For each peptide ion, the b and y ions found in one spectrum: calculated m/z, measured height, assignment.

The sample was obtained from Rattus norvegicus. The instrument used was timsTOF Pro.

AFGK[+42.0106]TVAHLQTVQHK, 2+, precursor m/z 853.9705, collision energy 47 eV
219.113:56 (b(2))
284.172:100 (y(2))
412.230:56 (y(3))
446.240:100 (b(4))
511.299:33 (y(4))
547.287:64 (b(5))
612.346:85 (y(5))
646.356:39 (b(6))
717.393:24 (b(7))
740.405:93 (y(6))
853.489:77 (y(7))
854.452:84 (b(8))
967.536:32 (b(9))
990.548:68 (y(8))
1061.585:79 (y(9))
1095.595:44 (b(10))
1160.653:63 (y(10))
1196.642:27 (b(11))
1261.701:31 (y(11))
1295.711:22 (b(12))
1423.769:7 (b(13))
1431.807:14 (y(12))
1488.828:37 (y(13))

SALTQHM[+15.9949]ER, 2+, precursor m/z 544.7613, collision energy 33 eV
272.160:34 (b(3))
373.208:19 (b(4))
451.197:39 (y(3))
588.256:100 (y(4))
638.326:27 (b(6))
716.314:27 (y(5))
785.361:26 (b(7))
817.362:77 (y(6))
930.446:26 (y(7))

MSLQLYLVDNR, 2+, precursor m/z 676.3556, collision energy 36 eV
460.222:55 (b(4))
503.257:47 (y(4))
779.405:40 (y(6))
892.489:25 (y(7))
948.522:49 (b(8))
1020.547:100 (y(8))
1133.631:9 (y(9))
1220.663:76 (y(10))

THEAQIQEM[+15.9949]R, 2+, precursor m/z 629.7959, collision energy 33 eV
239.114:46 (b(2))
322.154:49 (y(2))
368.156:39 (b(3))
439.194:65 (b(4))
451.197:23 (y(3))
567.252:100 (b(5))
579.255:36 (y(4))
680.336:80 (b(6))
692.340:31 (y(5))
808.395:23 (b(7))
820.398:17 (y(6))
891.435:87 (y(7))
937.437:26 (b(8))
1020.478:35 (y(8))
1084.473:5 (b(9))

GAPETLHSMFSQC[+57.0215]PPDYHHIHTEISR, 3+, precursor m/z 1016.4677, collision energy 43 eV
504.278:41 (y(4))
646.828:77 (y(10)++)
706.352:28 (b(7))
793.384:50 (b(8))
801.395:100 (y(13)++)
855.468:40 (y(7))
1071.493:11 (b(10))
1171.526:89 (y(19)++)
1240.055:73 (y(20)++)

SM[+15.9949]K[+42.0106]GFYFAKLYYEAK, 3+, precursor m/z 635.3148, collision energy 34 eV
347.193:13 (y(3))
457.753:73 (y(7)++)
493.271:65 (y(8)++)
510.256:37 (y(4))
616.313:31 (b(10)++)
673.319:71 (y(5))
779.376:30 (b(12)++)
786.403:100 (y(6))
1118.534:19 (b(9))

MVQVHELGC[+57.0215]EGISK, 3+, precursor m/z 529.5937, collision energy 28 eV
234.145:77 (y(2))
347.229:73 (y(3))
404.250:67 (y(4))
458.243:86 (b(4))
533.293:66 (y(5))
565.269:64 (y(10)++)
614.803:56 (y(11)++)
678.832:74 (y(12)++)
693.324:41 (y(6))
724.345:64 (b(6))
728.367:100 (y(13)++)
750.345:83 (y(7))
837.429:18 (b(7))
863.429:42 (y(8))
894.450:8 (b(8))
992.472:10 (y(9))
1129.531:56 (y(10))

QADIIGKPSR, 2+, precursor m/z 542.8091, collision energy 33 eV
315.130:28 (b(3))
359.204:37 (y(3))
428.214:20 (b(4))
487.299:21 (y(4))
541.298:13 (b(5))
544.320:100 (y(5))
657.404:47 (y(6))
726.414:28 (b(7))
770.488:20 (y(7))
823.467:16 (b(8))
885.515:27 (y(8))
910.499:18 (b(9))
956.552:24 (y(9))

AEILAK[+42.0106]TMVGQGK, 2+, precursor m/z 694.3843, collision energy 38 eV
204.134:63 (y(2))
314.171:55 (b(3))
389.214:81 (y(4))
427.255:63 (b(4))
488.283:53 (y(5))
498.292:56 (b(5))
619.323:44 (y(6))
668.398:46 (b(6))
720.371:56 (y(7))
769.445:37 (b(7))
890.476:49 (y(8))
900.486:47 (b(8))
961.514:55 (y(9))
1056.576:63 (b(10))
1074.598:100 (y(10))
1184.634:46 (b(11))
1187.682:53 (y(11))

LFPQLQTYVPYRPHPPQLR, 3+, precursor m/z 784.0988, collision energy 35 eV
486.271:24 (b(4))
582.325:81 (y(9)++)
599.355:42 (b(5))
630.852:42 (y(10)++)
680.386:53 (y(11)++)
727.414:56 (b(6))
747.426:98 (y(6))
761.917:62 (y(12)++)
812.441:78 (y(13)++)
828.461:49 (b(7))
876.471:78 (y(14)++)
933.013:85 (y(15)++)
991.525:33 (b(8))
997.042:48 (y(16)++)
1045.568:100 (y(17)++)